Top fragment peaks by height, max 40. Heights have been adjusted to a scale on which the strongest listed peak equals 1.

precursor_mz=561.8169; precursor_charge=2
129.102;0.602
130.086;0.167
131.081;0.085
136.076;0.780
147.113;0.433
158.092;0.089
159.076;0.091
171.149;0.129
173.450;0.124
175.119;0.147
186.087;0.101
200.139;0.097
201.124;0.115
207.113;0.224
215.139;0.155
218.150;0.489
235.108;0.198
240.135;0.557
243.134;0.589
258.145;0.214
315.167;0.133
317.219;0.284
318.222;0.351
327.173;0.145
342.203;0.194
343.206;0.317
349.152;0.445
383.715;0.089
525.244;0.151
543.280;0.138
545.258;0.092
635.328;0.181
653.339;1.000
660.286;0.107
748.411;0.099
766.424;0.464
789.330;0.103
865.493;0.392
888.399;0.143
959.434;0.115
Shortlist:
1. GTVVLPH[+57.0215]GTGK 70%
2. none of these 30%
Measured neutral mass: 1121.619 Da
Peak assignments: 129.10: y1-H2O; 130.09: y1-NH3; 131.08: a2; 147.11: y1; 159.08: b2; 240.14: b3-H2O; 258.15: b3; 327.17: y6²⁺; 383.72: y7²⁺; 635.33: y6-H2O; 653.34: y6; 748.41: y7-H2O; 766.42: y7; 865.49: y8

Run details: Taxon: Fusobacterium nucleatum subsp. nucleatum ATCC 23726. Sample conditions: strain: ATCC 23726; material: cells; genome: NZ_CP028109.1. The proteins were cleaved with trypsin. The fragmentation method was HCD, and the measurements were made on Orbitrap Fusion.